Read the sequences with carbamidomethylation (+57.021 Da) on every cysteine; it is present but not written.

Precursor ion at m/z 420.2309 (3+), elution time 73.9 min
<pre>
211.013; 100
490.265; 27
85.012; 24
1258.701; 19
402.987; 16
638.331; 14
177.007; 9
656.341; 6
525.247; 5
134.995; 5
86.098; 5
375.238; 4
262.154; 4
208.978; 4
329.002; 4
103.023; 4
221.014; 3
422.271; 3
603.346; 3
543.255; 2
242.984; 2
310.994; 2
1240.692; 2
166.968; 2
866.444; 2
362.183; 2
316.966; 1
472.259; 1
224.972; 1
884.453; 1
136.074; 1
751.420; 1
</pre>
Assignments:
immonium L/I: 86.098
immonium Y: 136.074
y2+: 262.154
b3-H2O+: 362.183
y3+: 375.238
y4-H2O+: 472.259
y4+: 490.265
b4-H2O+: 525.247
b4+: 543.255
y5+: 603.346
b5-H2O+: 638.331
b5+: 656.341
b6-H2O+: 751.420
b7-H2O+: 866.444
b7+: 884.453
Candidate sequences:
#1 ELHYLLDLSR - almost certain, 99%
Mods: none | Formula: C57H91N15O17 | Mass error: -0.7 ppm | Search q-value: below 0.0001 | Order not shown by the fragments: E1-Y4, S9-R10

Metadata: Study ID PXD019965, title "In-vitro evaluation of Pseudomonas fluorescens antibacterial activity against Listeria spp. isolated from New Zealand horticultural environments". The sample derives from Pseudomonas fluorescens. Cultures grown 24 h in BHI broth, pelleted; whole-cell lysates urea-denatured, cysteines alkylated with iodoacetamide, trypsin digested; nanoLC-MS/MS on TripleTOF 6600 with information-dependent acquisition, ProteinPilot search against UniProt P. fluorescens. Recorded for this sample: material: cells; medium: BHI broth; time: 24 h growth; extract: whole-cell lysate, tryptic digest. Proteolytic enzyme: trypsin. MS used: TripleTOF 6600.